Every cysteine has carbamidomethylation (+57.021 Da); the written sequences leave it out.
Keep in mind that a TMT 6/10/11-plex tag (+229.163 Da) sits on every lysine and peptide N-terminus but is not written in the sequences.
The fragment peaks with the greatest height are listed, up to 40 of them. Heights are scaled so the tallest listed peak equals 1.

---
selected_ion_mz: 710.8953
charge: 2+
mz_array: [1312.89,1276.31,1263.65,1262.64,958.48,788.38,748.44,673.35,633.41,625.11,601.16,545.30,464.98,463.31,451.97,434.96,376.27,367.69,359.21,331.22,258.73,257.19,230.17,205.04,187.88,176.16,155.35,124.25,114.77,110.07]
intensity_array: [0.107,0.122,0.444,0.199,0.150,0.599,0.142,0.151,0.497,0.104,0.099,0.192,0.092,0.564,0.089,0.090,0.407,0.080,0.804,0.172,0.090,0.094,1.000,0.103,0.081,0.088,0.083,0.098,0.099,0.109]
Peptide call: EWQDAVSK [confident]
Monoisotopic mass: 1419.7764 Da
Precursor mass error: -0.2 ppm
Share of listed intensity explained: 67%
Cleavages seen: 6 of 7
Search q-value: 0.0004
Protein: Aldehyde dehydrogenase X, mitochondrial (ALDH1B1, P30837)
Residues: 44-51
Organism: Homo sapiens
Observed mass: 1419.776 Da
Peptide ends: one end was not made by the enzyme
Labelled peaks:
m/z 230.17: tag ion
m/z 359.21: b1
m/z 788.38: b4
m/z 463.31: y2
m/z 633.41: y4
m/z 376.27: y1
m/z 545.30: b2
m/z 331.22: a1
m/z 673.35: b3
m/z 958.48: b6
m/z 748.44: y5

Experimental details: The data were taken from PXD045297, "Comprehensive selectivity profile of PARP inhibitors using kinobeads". Sample: Homo sapiens. Conditions of this sample: material: lysate mix of HEK293, K-562, HepG2 cells and placenta; method: kinobeads pull-down, TMT labelled. Digested with trypsin.